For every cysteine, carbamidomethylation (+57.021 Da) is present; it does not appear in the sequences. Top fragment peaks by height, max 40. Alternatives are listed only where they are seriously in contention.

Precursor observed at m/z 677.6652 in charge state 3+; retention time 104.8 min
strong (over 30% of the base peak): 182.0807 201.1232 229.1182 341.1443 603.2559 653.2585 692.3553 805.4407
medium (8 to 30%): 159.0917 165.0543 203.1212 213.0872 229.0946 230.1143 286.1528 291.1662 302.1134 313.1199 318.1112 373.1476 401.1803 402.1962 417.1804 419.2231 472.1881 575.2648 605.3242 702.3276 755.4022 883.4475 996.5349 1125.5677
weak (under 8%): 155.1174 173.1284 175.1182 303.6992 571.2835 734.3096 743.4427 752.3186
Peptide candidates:
#1 VEFSAMSFNNVLSSVQSGK (90%)
Mods: none | Error: -2.0 ppm | Backbone bonds with an ion: 6 of 18 | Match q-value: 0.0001 | Neutral mass: 2029.974 Da
Assignments:
| m/z | ion |
|---|---|
| 201.1232 | a2 |
| 229.1182 | b2 |
| 291.1662 | y3 |
| 402.1962 | y4-17 |
| 419.2231 | y4 |
| 605.3242 | y6 |
| 692.3553 | y7 |
| 734.3096 | b7-18 |
| 805.4407 | y8 |

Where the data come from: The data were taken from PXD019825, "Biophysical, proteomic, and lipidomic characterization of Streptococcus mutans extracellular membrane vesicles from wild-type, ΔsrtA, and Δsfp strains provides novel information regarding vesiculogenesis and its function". The sample under study is from Streptococcus mutans serotype C. Sample conditions: material: cytoplasmic membrane; medium: Terleckyj defined medium; genotype: sfp deletion. The proteins had been digested by trypsin. Note that the instrument was Q Exactive HF.